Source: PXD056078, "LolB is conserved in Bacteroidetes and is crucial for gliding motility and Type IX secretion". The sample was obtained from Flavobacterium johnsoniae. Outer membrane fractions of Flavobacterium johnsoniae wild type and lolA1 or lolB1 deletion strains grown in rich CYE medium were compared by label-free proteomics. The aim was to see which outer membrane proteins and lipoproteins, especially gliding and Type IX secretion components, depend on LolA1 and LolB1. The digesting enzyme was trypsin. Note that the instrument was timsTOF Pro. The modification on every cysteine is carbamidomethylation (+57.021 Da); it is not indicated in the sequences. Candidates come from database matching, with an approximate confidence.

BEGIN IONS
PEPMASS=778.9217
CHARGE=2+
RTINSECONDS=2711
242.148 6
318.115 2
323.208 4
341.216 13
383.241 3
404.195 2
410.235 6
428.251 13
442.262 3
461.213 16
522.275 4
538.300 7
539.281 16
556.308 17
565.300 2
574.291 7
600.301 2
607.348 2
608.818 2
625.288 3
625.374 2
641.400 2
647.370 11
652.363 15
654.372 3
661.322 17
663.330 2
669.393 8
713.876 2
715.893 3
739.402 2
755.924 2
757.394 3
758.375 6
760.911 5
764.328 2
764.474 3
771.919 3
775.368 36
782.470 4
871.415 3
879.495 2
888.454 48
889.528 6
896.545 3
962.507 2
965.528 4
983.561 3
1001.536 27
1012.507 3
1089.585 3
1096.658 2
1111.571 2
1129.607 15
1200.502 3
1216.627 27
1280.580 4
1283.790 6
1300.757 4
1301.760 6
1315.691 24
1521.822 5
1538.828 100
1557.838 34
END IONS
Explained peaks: 404.195 y3+ | 461.213 y4+ | 574.291 y5+ | 661.322 y6+ | 775.368 y7+ | 888.454 y8+ | 1001.536 y9+ | 1129.607 y10+ | 565.300 y10++ | 1216.627 y11+ | 608.818 y11++ | 1315.691 y12+ | 242.148 b2+ | 341.216 b3+ | 428.251 b4+ | 556.308 b5+ | 669.393 b6+ | 782.470 b7+ | 983.561 b9+ | 1096.658 b10+ | 871.415 y8-NH3+ | 1111.571 y10-H2O+ | 600.301 y11-NH3++ | 323.208 b3-H2O+ | 410.235 b4-H2O+ | 538.300 b5-H2O+ | 539.281 b5-NH3+ | 652.363 b6-NH3+ | 764.474 b7-H2O+ | 879.495 b8-NH3+ | 965.528 b9-H2O+ | 641.400 a6+ | 442.262 internal SQII
Possible sequences:
1. QLVSQIINSLGNDR | confident, 99%
Precursor error: -1.9 ppm; Cleavages seen: 10 of 13; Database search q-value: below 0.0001; Residues the ladder does not order: Q1-L2, N12-R14